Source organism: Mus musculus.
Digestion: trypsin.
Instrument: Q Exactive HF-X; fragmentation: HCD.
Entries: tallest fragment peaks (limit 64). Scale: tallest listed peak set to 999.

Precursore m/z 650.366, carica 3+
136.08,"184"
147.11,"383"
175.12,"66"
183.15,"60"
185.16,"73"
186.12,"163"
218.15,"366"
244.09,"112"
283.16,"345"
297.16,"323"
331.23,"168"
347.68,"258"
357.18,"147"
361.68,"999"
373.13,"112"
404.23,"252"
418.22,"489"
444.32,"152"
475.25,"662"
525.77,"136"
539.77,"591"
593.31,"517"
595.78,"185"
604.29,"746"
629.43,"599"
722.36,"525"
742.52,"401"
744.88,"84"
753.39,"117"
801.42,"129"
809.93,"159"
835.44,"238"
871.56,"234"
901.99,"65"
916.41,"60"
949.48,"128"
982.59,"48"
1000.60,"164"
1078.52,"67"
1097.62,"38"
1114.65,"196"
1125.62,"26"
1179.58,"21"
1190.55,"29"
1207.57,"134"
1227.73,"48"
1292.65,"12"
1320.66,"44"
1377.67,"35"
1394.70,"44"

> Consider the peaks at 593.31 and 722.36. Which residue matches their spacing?
They sit 129.05 apart, and that matches glutamate (E) (residue mass 129.04).

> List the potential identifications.
AERVHELNEEIGKLLAK
Match probability: 0.99

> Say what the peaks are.
y1 = 147.11, int(GK) = 186.12, y2 = 218.15, int(NE) = 244.09, b5^2 = 297.16, y3 = 331.23, b3 = 357.18, b6^2 = 361.68, int(NEE) = 373.13, b7^2 = 418.22, y4 = 444.32, b8^2 = 475.25, b9^2 = 539.77, b5 = 593.31, b10-17^2 = 595.78, b10^2 = 604.29, y6 = 629.43, b6 = 722.36, y7 = 742.52, b13-17^2 = 744.88, b13^2 = 753.39, b14-17^2 = 801.42, b14^2 = 809.93, b7 = 835.44, y8 = 871.56, b16^2 = 901.99, b8 = 949.48, y9-18 = 982.59, y9 = 1000.60, b9 = 1078.52, y10-17 = 1097.62, y10 = 1114.65, a10 = 1179.58, b10-17 = 1190.55, b10 = 1207.57, y11 = 1227.73, a11 = 1292.65, b11 = 1320.66, b12 = 1377.67

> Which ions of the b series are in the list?
b3, b5, b6, b7, b8, b9, b10, b11, b12, b13, b14 and b16.

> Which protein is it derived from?
Putative RNA-binding protein Luc7-like 2 (Luc7l2, Q7TNC4), residues 123 to 139.